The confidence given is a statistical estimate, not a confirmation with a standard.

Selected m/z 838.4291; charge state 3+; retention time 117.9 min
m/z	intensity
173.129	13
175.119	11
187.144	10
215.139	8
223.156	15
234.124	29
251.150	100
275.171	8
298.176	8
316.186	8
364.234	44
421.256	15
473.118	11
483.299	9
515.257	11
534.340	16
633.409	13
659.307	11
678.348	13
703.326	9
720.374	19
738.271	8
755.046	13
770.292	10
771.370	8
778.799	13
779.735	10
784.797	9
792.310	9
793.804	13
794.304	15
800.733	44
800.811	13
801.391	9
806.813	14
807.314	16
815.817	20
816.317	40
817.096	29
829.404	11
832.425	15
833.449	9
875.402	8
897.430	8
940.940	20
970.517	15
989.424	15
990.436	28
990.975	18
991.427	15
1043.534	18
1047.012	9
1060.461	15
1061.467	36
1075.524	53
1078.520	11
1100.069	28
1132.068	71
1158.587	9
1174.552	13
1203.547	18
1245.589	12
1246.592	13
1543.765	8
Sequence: IHLGIVSHDADTFHHIGQM(ox)IQK
Confidence: high
Mods: oxidation on M19 | Chemical formula: C111H173N33O32S | Error: +0.4 ppm | Share of listed intensity explained: 51% | Order not shown by the fragments: H8-D11, T12-H14, G17-I20, Q21-K22
Interpreted peaks: a2 223.156; b2 251.150; y2 275.171; b3 364.234; b4 421.256; b5 534.340; b6 633.409; y11(2+) 678.348; y6 720.374; y20(3+) 755.046; y21(3+) 800.733; prec-CH4SO(3+) 817.096; prec-H2O(3+) 832.425; y7 833.449; y15(2+) 897.430; y16(2+) 940.940; y8 970.517; y19-CH4SO(2+) 1043.534; y18(2+) 1047.012; y19(2+) 1075.524; y20-CH4SO(2+) 1100.069; y20(2+) 1132.068; b11 1158.587; b14 1543.765
Apparently also in the isolation window: TITIALADGGTPDNTGR, 2+, precursor 836.93. Ions: y1 175.119; b2 215.139; b3 316.186; y6 659.307; y10 989.424; y11 1060.461

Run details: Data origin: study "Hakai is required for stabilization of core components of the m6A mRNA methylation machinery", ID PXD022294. The biological source of the sample is Drosophila melanogaster. Proteins were proteolysed with trypsin. Instrument: Q Exactive Plus (fragmentation by HCD).